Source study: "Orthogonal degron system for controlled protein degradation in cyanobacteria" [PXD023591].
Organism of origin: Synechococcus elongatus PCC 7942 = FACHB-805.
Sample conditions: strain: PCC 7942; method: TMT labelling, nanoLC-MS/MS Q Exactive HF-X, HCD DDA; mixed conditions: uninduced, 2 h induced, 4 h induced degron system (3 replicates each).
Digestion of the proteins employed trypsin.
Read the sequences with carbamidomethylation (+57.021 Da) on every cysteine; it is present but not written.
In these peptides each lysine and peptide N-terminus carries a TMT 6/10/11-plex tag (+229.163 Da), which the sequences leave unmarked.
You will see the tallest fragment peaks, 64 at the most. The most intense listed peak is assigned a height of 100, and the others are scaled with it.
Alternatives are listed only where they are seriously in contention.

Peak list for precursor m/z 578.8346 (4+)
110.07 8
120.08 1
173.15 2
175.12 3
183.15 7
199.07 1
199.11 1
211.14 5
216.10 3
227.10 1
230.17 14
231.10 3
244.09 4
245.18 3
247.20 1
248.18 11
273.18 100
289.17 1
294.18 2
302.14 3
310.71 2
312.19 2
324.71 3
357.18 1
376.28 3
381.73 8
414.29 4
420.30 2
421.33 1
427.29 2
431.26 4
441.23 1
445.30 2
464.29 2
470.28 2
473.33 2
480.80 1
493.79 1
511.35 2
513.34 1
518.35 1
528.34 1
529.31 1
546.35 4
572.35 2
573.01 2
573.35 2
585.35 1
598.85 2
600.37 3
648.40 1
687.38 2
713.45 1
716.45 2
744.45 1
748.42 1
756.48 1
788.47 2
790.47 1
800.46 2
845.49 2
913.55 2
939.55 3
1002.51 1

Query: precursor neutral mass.
It comes to 2311.309 Da, via (m/z − 1.00728) × 4.

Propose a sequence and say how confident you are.
LAPHNVVVEGQPELSHK (0.99)

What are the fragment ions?
376.28 -> y1, 513.34 -> y2, 600.37 -> y3, 713.45 -> y4, 939.55 -> y6, 470.28 -> y6^2, 414.29 -> b2, 511.35 -> b3, 648.40 -> b4, 324.71 -> b4^2, 381.73 -> b5^2, 431.26 -> b6^2, 480.80 -> b7^2, 110.07 -> immonium H, 230.17 -> intact tag

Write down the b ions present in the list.
b2, b3, b4, b5, b6 and b7.

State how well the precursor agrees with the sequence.
The deviation from the calculated m/z of 578.8336 is +1.7 ppm.